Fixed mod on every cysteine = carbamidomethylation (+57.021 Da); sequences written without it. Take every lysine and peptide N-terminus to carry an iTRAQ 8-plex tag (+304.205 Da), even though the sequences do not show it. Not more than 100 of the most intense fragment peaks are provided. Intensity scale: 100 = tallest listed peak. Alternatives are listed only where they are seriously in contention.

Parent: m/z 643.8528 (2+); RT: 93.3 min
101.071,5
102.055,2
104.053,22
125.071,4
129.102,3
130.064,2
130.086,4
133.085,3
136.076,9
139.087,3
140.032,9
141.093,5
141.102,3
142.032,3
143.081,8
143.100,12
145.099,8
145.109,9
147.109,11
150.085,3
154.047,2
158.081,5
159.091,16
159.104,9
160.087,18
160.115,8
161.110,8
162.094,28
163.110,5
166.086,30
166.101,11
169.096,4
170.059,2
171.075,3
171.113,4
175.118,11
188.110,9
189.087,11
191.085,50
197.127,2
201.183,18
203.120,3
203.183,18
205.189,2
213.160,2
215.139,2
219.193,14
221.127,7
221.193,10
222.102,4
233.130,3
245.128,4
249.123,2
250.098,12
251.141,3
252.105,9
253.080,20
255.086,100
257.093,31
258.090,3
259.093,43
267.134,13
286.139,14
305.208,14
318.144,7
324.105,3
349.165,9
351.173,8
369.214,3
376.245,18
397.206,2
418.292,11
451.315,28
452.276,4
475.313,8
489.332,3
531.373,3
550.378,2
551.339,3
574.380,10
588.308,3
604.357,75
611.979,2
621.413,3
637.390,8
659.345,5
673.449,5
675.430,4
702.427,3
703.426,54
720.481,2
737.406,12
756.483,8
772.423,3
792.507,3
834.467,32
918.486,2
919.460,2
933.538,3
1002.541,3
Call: ALDVMVSTF
Estimated probability: 99%
Modified residues: only the fixed ones | Elemental formula: C51[13C]7H95N12[15N]O17S | Theoretical neutral mass: 1285.6895 Da | Mass error: +1.2 ppm | Cleavages seen: 8 of 8 | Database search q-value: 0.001 | Source protein: Protein S100-A4 (S100A4, P26447) | Protein positions: 8-16 | Taxon: Homo sapiens | Cleavage: one end was not made by the enzyme | Order taken from the database: none
Marked peaks: imm(M) 104.053 | y1+ 166.086 | y2-H2O+ 249.123 | y2+ 267.134 | b1+ 376.245 | b2+ 489.332 | b3+ 604.357 | a4+ 675.430 | b4+ 703.426 | b5+ 834.467 | b6+ 933.538 | b7-H2O+ 1002.541

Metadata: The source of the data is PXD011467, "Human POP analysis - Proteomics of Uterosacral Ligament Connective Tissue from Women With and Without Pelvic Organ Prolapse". The origin of the sample is Homo sapiens. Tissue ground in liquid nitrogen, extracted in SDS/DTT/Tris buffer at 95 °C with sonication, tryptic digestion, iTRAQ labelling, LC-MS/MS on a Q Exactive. Digestion enzyme: trypsin. Instrument for these spectra: Q Exactive.